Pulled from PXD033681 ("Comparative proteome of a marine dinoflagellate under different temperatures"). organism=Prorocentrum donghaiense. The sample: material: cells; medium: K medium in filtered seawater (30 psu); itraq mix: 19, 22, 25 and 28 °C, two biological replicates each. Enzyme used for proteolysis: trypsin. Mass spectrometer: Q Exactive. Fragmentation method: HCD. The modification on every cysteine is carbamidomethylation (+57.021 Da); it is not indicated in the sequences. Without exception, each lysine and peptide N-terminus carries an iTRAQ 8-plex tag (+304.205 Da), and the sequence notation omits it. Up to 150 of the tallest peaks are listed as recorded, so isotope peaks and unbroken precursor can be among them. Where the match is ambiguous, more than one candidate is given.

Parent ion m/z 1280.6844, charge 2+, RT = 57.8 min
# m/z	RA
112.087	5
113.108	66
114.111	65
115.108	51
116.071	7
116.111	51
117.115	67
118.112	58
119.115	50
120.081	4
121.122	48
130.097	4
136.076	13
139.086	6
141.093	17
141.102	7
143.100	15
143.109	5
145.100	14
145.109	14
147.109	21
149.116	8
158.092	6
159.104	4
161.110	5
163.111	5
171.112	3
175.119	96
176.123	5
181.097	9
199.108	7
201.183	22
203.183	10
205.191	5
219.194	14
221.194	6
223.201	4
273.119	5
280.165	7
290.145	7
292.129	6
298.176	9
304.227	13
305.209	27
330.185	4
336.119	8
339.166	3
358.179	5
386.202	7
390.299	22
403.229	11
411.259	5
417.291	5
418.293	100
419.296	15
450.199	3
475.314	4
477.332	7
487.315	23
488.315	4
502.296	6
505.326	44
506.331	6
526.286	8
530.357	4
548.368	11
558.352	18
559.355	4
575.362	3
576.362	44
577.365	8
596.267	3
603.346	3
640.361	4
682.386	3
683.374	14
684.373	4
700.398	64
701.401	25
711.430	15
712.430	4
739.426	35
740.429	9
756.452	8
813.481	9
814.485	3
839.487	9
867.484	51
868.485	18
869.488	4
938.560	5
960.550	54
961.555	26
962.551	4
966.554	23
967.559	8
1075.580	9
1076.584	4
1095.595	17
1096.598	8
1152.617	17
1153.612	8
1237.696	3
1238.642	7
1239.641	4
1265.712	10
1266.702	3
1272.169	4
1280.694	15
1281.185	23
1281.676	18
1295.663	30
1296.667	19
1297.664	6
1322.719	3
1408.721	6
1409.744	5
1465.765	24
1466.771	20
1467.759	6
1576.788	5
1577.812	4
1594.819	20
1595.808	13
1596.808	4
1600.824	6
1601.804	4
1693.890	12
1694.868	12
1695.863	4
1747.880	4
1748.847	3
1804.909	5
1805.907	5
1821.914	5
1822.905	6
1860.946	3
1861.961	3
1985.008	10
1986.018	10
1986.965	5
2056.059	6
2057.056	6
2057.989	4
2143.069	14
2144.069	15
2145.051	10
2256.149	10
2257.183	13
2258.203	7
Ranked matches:
- LSAYQVEGIGYDFIPTVLDR [high, 99%]
Mods: only the fixed ones | Elemental formula: C111[13C]7H182N27[15N]O35 | Mass error: +0.6 ppm | Matched intensity: 81% | Order taken from the database: none
Annotation:
112.087 imm. R-NH3
113.108 reporter ion
114.111 reporter ion
115.108 reporter ion
116.111 reporter ion
117.115 reporter ion
118.112 reporter ion
119.115 reporter ion
121.122 reporter ion
136.076 imm. Y
158.092 y1-NH3
171.112 internal GI
175.119 y1
176.123 y1 iso1
181.097 internal PT-H2O
199.108 internal PT
273.119 y2-NH3
280.165 internal PTV-H2O
290.145 y2
292.129 internal YQ
298.176 internal PTV
305.209 whole tag
336.119 internal GYD
386.202 y3-NH3
390.299 a1
403.229 y3
411.259 internal IPTV
418.293 b1
419.296 b1 iso1
450.199 internal SAYQ
477.332 a2
487.315 b2-H2O
488.315 b2-H2O iso1
502.296 y4
505.326 b2
506.331 b2 iso1
526.286 internal PTVLD
548.368 a3
558.352 b3-H2O
559.355 b3-H2O iso1
576.362 b3
577.365 b3 iso1
603.346 y5
682.386 y6-H2O
683.374 y6-NH3
684.373 y6-NH3 iso1
700.398 y6
701.401 y6 iso1
711.430 a4
712.430 a4 iso1
739.426 b4
740.429 b4 iso1
813.481 y7
814.485 y7 iso1
839.487 a5
867.484 b5
868.485 b5 iso1
869.488 b5 iso2
938.560 a6
960.550 y8
961.555 y8 iso1
962.551 y8 iso2
966.554 b6
967.559 b6 iso1
1075.580 y9
1076.584 y9 iso1
1095.595 b7
1096.598 b7 iso1
1152.617 b8
1153.612 b8 iso1
1238.642 y10
1239.641 y10 iso1
1265.712 b9
1272.169 precursor-NH3^2+
1295.663 y11
1296.667 y11 iso1
1297.664 y11 iso2
1322.719 b10
1408.721 y12
1465.765 y13
1466.771 y13 iso1
1576.788 y14-H2O
1594.819 y14
1600.824 b12
1693.890 y15
1747.880 b13
1804.909 y16-NH3
1805.907 y16-NH3 iso1
1821.914 y16
1822.905 y16 iso1
1860.946 b14
1861.961 b14 iso1
1985.008 y17
1986.018 y17 iso1
2056.059 y18
2057.056 y18 iso1
2143.069 y19
2144.069 y19 iso1